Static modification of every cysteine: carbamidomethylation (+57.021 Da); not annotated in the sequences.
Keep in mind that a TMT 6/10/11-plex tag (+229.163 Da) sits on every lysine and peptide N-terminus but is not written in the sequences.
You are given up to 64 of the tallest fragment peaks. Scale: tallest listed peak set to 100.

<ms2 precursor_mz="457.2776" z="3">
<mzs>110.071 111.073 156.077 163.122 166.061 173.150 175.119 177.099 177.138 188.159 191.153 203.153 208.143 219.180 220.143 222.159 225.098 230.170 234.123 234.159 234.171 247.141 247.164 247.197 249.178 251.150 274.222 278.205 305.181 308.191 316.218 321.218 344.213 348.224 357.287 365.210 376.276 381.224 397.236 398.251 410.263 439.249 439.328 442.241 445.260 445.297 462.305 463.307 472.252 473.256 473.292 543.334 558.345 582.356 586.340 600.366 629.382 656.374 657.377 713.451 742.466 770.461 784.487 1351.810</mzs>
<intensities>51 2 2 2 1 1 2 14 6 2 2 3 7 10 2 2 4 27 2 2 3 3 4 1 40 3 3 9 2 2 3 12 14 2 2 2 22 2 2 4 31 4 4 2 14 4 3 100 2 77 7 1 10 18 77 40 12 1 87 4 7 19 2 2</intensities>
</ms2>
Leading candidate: NELALHSK
Conf.: confident
Mods: only the fixed ones
Theoretical neutral mass: 1368.8131 Da
Precursor mass error: -1.5 ppm
Bonds covered: 7 of 7
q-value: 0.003
Observed mass: 1368.811 Da
Cleavage: one end was not made by the enzyme
Peak annotations: 110.071 (immonium H), 111.073 (immonium H M+1), 225.098 (internal-HS), 230.170 (whole tag), 251.150 (internal-LH), 316.218 (a1), 344.213 (b1), 348.224 (y4-18^2), 376.276 (y1), 445.260 (a2), 445.297 (y2-18), 463.307 (y2), 473.256 (b2), 558.345 (a3), 582.356 (y3-18), 586.340 (b3), 600.366 (y3), 629.382 (a4), 657.377 (b4), 713.451 (y4), 742.466 (a5), 770.461 (b5), 784.487 (y5)

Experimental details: The protease here was trypsin. The measurements were made on Orbitrap Fusion Lumos.